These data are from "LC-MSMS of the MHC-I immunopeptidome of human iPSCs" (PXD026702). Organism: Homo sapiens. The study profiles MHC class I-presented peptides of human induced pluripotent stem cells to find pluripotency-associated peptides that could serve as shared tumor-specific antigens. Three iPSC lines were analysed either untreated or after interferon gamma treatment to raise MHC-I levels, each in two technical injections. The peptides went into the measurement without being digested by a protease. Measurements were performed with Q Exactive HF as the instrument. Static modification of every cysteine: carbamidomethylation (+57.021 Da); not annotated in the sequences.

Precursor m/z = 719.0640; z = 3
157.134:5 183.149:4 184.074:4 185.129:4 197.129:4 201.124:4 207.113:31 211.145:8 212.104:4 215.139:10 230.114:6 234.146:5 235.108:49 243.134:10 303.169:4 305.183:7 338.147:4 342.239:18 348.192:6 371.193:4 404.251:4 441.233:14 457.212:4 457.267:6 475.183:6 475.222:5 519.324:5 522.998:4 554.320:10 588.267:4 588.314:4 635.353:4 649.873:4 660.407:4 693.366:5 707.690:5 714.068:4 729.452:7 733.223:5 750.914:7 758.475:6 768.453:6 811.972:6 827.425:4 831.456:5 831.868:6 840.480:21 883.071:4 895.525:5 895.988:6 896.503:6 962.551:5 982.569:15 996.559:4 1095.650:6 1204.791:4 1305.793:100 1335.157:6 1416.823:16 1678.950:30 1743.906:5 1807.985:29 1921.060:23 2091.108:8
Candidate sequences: {"YALEGSTQPLLSHVALAVASK": "99%"}
Modifications: none | Theoretical neutral mass: 2154.1685 Da | Explained intensity: 64% | Cleavages seen: 11 of 20
Peak annotations:
157.134 5 int. AL-CO
183.149 4 int. PL-CO
184.074 4 ?
185.129 4 int. AL
197.129 4 ?
201.124 4 int. LS
207.113 31 a2
211.145 8 int. PL
212.104 4 int. TQ-H2O
215.139 10 int. LE-CO
230.114 6 int. TQ
234.146 5 y2
235.108 49 b2
243.134 10 int. LE
303.169 4 ?
305.183 7 y3
338.147 4 ?
342.239 18 ?
348.192 6 b3
371.193 4 int. ALEG
404.251 4 y4
441.233 14 ?
457.212 4 ?
457.267 6 ?
475.183 6 ?
475.222 5 ?
519.324 5 ?
522.998 4 ?
554.320 10 ?
588.267 4 ?
588.314 4 ?
635.353 4 ?
649.873 4 ?
660.407 4 ?
693.366 5 ?
707.690 5 ?
714.068 4 ?
729.452 7 ?
733.223 5 ?
750.914 7 ?
758.475 6 y8
768.453 6 ?
811.972 6 ?
827.425 4 ?
831.456 5 y17-NH3^2
831.868 6 ?
840.480 21 ?
883.071 4 ?
895.525 5 ?
895.988 6 y18-NH3^2
896.503 6 ?
962.551 5 ?
982.569 15 y10
996.559 4 y20^2
1095.650 6 y11
1204.791 4 ?
1305.793 100 y13
1335.157 6 ?
1416.823 16 y14-NH3
1678.950 30 y17
1743.906 5 ?
1807.985 29 y18
1921.060 23 y19
2091.108 8 ?